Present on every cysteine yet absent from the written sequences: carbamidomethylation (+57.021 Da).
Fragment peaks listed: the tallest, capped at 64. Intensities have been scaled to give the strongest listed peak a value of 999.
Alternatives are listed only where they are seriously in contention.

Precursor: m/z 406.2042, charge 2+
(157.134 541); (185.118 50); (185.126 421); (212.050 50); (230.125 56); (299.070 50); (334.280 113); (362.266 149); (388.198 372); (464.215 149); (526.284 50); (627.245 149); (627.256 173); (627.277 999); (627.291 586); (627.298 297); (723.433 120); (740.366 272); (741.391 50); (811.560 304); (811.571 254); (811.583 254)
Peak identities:
157.134 a(2)
185.126 b(2)
464.215 y(4)
627.277 y(5)
740.366 y(6)
Peptide call: ALYDAMK (probable)
Modifications: none | Calculated mass: 810.3946 Da | Precursor error: -0.9 ppm | From protein: Annexin (T265_08893, A0A074Z7L5) | Protein positions: 105-111 | Species: Opisthorchis viverrini | Order not shown by the fragments: D4-K7

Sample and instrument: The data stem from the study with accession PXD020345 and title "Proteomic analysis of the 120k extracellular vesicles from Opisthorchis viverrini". The origin of the sample is Opisthorchis viverrini. Recorded for this sample: material: 120k extracellular vesicles from adult worm excretory/secretory products; medium: RPMI 1640 with 1% glucose; fraction: gel slice 3. Peptides were generated by digestion with trypsin. The experiment used TripleTOF 6600 as its mass spectrometer.